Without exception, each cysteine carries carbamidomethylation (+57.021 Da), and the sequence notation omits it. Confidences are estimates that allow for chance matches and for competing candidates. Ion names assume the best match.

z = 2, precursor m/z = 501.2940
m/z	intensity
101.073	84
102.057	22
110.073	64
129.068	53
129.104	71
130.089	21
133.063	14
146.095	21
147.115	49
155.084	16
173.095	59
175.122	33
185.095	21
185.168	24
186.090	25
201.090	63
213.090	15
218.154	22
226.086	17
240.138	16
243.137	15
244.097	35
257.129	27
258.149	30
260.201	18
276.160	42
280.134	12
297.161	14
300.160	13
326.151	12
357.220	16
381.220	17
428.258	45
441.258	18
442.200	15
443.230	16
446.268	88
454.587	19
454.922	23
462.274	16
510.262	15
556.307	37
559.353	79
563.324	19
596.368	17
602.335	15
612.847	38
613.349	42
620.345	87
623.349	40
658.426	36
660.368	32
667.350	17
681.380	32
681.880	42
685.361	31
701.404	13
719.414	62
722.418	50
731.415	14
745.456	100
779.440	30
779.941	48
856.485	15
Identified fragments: 101.073: a2 | 102.057: imm. E | 129.068: b2 | 129.104: y1-H2O | 130.089: y1-NH3 | 147.115: y1 | 257.129: b3 | 258.149: y2-H2O | 276.160: y2 | 300.160: GIE internal | 326.151: b4-H2O | 357.220: SVIG internal | 428.258: y4-H2O | 443.230: b5 | 446.268: y4 | 559.353: y5 | 658.426: y6 | 745.456: y7 | 856.485: y8-NH3
Likeliest peptide: AGQSVIGIEK, 0.99
Chemical formula: C43H76N12O15
Error: +18.1 ppm
Share of listed intensity explained: 39%
Backbone bonds with an ion: 7 of 9
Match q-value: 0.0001
Protein match: Tripartite tricarboxylate transporter TctA family protein (BTBSAS_50024, A0A1D2LNH0)
Organism: Brochothrix thermosphacta
Stretches of unproven order: A1-G2, G7-I8

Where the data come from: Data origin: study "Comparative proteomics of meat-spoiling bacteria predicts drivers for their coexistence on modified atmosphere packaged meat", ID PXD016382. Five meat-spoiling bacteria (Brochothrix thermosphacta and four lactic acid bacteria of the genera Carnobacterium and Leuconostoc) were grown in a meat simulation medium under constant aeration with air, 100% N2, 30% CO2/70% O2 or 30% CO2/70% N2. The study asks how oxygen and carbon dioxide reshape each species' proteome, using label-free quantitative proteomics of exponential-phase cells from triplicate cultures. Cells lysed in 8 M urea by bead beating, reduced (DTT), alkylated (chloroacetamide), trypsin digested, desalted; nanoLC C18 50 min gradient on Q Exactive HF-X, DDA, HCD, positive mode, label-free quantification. Sample conditions: material: bacterial cells; medium: meat simulation medium; time: exponential growth phase. The protease used was trypsin. Setup: Q Exactive HF-X, HCD.